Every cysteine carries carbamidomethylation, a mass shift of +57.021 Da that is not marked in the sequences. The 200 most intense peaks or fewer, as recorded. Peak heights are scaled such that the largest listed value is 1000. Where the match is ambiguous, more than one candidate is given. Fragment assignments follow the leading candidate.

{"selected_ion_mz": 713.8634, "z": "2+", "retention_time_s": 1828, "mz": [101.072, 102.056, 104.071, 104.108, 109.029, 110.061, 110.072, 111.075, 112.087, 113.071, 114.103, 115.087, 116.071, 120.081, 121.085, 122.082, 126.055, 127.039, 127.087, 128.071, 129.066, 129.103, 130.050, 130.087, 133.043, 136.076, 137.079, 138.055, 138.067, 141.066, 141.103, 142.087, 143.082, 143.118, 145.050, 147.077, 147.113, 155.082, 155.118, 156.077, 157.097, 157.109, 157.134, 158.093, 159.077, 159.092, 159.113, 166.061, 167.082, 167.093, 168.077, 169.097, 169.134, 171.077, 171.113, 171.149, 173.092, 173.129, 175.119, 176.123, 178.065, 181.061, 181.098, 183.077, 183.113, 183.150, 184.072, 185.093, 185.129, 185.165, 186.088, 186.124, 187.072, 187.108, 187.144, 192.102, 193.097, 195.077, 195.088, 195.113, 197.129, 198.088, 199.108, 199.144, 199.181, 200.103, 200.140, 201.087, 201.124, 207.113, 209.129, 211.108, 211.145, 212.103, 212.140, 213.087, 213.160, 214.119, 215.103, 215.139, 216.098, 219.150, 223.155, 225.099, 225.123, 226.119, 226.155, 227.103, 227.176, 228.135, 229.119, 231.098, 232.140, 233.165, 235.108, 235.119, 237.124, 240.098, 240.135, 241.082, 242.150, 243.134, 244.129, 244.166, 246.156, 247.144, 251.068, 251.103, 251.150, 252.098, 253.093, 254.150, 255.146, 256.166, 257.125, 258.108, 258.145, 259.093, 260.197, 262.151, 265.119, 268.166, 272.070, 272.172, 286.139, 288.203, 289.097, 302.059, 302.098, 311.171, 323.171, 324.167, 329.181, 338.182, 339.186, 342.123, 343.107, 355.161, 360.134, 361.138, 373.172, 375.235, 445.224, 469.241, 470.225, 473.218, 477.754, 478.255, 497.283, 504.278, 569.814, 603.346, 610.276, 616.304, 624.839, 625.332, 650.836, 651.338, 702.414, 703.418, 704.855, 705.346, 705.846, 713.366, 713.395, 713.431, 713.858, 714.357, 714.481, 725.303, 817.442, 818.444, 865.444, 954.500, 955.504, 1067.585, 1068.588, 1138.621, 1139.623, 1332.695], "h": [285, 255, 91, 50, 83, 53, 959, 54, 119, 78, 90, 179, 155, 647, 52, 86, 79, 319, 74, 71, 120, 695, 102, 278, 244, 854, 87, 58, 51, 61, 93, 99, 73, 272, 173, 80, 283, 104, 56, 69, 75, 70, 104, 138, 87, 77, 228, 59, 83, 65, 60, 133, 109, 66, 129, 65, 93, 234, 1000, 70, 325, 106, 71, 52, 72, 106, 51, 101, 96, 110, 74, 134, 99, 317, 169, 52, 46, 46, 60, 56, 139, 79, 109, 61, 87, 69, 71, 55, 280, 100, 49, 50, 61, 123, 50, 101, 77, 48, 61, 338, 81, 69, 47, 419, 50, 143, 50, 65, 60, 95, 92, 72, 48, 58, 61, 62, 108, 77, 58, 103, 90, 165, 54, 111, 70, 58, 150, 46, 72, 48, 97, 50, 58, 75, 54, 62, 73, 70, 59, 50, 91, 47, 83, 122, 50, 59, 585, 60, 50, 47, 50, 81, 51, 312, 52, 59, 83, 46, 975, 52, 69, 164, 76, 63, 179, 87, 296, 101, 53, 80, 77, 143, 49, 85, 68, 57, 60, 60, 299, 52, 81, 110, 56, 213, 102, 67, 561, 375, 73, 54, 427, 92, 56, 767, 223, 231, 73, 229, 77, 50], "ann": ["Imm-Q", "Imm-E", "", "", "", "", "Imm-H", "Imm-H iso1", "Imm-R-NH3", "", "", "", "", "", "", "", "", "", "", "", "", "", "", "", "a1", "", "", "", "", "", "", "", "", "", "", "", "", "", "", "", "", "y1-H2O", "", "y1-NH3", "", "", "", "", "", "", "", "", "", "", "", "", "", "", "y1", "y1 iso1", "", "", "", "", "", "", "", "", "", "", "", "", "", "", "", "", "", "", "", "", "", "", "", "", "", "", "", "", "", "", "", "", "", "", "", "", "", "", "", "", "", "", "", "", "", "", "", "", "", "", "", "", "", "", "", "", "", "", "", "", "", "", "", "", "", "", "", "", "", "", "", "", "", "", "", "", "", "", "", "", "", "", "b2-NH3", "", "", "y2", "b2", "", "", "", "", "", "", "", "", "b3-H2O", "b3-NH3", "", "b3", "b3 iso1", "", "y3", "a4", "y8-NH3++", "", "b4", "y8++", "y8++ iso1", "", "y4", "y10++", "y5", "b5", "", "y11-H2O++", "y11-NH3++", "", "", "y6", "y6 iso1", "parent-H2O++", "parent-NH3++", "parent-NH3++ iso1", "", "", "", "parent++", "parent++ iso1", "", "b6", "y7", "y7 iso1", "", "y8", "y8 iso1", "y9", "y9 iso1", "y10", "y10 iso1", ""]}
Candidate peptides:
#1 CQAIHN(+0.98)VVESIR, 99%
Elemental formula: C59H99N19O20S | Mass error: +6.2 ppm | Matched intensity: 37% | Bonds covered: 10 of 11 | Precursor neutral mass: 1425.712 Da | Order not fixed by the main ion series: C1-Q2

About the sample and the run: Sample details: material: painting ground layer (canvas). Peptides were generated by digestion with trypsin. The measurements used Q Exactive HF as the mass spectrometer and HCD for fragmentation.